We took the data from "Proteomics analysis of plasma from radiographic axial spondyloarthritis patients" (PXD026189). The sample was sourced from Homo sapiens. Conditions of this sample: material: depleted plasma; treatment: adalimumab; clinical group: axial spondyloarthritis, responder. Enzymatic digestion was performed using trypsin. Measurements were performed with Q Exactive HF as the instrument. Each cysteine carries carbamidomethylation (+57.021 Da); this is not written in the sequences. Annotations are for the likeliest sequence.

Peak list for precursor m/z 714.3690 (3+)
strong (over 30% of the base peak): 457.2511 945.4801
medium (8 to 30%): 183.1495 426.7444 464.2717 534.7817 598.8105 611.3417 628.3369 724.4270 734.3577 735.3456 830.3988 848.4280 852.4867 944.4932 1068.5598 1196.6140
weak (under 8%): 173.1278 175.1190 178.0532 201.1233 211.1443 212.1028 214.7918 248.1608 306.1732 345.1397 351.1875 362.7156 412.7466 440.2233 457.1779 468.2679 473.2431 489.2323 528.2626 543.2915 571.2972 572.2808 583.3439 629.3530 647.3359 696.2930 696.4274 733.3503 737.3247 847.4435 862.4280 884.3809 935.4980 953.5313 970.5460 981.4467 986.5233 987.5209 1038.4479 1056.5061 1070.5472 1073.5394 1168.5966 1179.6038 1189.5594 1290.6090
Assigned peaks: 175.1190 -> y1 | 183.1495 -> PI-CO internal | 211.1443 -> PI internal | 306.1732 -> b5 2+ | 345.1397 -> QTD internal | 351.1875 -> b3 | 362.7156 -> b6 2+ | 426.7444 -> b7 2+ | 440.2233 -> y4-NH3 | 457.2511 -> y4 | 464.2717 -> b4 | 468.2679 -> b8-H2O 2+ | 473.2431 -> y8 2+ | 489.2323 -> PIYN[+0.9840] internal | 534.7817 -> b9 2+ | 572.2808 -> y5 | 583.3439 -> a5 | 598.8105 -> b10 2+ | 611.3417 -> b5 | 647.3359 -> b11 2+ | 696.4274 -> a6 | 724.4270 -> b6 | 735.3456 -> y6 | 830.3988 -> y14-H2O 2+ | 848.4280 -> y7 | 852.4867 -> b7 | 945.4801 -> y8 | 953.5313 -> b8 | 1056.5061 -> y9-NH3 | 1068.5598 -> b9 | 1073.5394 -> y9 | 1179.6038 -> b10-NH3 | 1196.6140 -> b10
Candidates, best first:
  RGHLFLQTDQPIYN[+0.9840]PGQR, 0.95
Modified residues: deamidation on N14
Error: +1.8 ppm
Explained intensity: 76%
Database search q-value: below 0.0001
Measured neutral mass: 2140.085 Da
Order taken from the database: R1-H3, P15-Q17